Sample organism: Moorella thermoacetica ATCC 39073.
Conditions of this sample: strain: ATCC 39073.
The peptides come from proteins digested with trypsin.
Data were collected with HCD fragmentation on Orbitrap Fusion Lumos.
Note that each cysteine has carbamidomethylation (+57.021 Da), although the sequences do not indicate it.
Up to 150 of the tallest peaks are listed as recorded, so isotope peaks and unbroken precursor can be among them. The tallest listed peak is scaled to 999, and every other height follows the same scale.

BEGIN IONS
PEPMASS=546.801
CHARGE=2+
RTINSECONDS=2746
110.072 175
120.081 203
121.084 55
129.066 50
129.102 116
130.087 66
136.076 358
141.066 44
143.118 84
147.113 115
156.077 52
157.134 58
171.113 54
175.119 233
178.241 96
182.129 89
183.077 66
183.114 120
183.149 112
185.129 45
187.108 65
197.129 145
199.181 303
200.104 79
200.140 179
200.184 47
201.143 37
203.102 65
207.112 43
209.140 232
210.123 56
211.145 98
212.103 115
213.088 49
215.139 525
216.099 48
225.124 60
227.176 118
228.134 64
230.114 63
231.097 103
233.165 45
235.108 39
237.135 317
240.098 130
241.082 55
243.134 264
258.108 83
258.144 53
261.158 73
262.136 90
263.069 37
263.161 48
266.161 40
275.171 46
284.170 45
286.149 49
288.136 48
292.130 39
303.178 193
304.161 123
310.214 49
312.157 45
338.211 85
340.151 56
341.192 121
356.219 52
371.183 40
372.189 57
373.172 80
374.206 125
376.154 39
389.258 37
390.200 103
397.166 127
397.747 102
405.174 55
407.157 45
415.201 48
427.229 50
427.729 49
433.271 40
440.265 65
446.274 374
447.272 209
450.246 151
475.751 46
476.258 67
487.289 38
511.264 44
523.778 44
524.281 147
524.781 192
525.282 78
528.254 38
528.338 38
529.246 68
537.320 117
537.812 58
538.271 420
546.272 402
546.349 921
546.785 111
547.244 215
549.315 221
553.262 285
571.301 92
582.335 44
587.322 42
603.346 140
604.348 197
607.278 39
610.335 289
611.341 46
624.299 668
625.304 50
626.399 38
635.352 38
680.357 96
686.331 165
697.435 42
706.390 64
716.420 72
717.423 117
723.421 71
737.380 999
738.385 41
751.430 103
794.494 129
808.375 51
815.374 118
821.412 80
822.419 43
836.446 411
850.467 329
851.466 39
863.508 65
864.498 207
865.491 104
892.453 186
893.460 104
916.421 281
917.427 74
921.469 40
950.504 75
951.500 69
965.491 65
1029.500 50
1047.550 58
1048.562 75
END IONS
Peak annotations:
147.113 y1 +K
390.200 y3 +QD
553.262 y4 +Y
624.299 y5 +A
737.380 y6 +I
850.467 y7 +I
243.134 b2 +EI
356.219 b3 +I
129.102 y1-H2O
130.087 y1-NH3
372.189 y3-H2O
373.172 y3-NH3
607.278 y5-NH3
225.124 b2-H2O
338.211 b3-H2O
215.139 a2
407.157 internal YQD
136.076 imm Y
625.304 y5 isotope
738.385 y6 isotope
851.466 y7 isotope
Candidates: {"EIIIAYQDK": "high, 99%"}
Modified residues: none
Molecular formula: C50H81N11O16
Stretches of unproven order: E1-I2, Q7-D8
Probable second peptide in the scan: HVPIYITEDMVGHK [z=3] - b2 237.135, y2 284.170, y3 341.192, y4 440.265, b4 447.272, y5 571.301, b5 610.335, y6 686.331, b6 723.421, y7 815.374, y8 916.421, y9 1029.500